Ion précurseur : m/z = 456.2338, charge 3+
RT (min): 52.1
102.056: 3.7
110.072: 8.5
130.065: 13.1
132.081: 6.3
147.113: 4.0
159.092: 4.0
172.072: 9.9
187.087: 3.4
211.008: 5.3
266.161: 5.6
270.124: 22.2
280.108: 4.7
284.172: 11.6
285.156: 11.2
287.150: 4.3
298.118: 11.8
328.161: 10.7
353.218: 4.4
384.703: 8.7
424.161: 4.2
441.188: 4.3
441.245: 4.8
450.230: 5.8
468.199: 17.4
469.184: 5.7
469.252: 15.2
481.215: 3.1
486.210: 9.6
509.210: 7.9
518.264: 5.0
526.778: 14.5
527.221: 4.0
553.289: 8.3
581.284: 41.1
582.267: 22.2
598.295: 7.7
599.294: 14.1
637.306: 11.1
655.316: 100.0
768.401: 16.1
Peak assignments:
| m/z | ion |
|---|---|
| 147.113 | y1 +K |
| 284.172 | y2 +H |
| 469.252 | y4 +GQ |
| 598.295 | y5 +E |
| 655.316 | y6 +G |
| 328.161 | y6^2 |
| 768.401 | y7 +L |
| 384.703 | y7^2 |
| 441.245 | y8^2 +L |
| 526.778 | y10^2 +GN |
| 486.210 | b4 |
| 599.294 | b5 +L |
| 266.161 | y2-H2O |
| 637.306 | y6-H2O |
| 518.264 | y10-NH3^2 |
| 298.118 | b2-NH3 |
| 468.199 | b4-H2O |
| 469.184 | b4-NH3 |
| 581.284 | b5-H2O |
| 582.267 | b5-NH3 |
| 287.150 | a2 |
| 450.230 | precursor-H2O^3 |
| 172.072 | GN internal |
| 285.156 | GNL internal |
| 102.056 | E immonium |
| 110.072 | H immonium |
| 159.092 | W immonium |
Candidate sequences: {"QWGNLLGEGQHK": "99%"}
Theoretical neutral mass: 1365.6789 Da
From protein: Zinc finger and SCAN domain-containing protein 9 (ZSCAN9, O15535)
Position in protein: 244-255
Taxon: Homo sapiens
Precursor neutral mass: 1365.680 Da
Residues whose order the peaks leave open: Q1-W2, G3-N4, G9-Q10

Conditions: Sampled organism(s): Homo sapiens. Conditions of this sample: strain: U2OS; material: cells; method: Q Exactive HF. Proteolysis: trypsin. For these spectra the fragmentation method was HCD.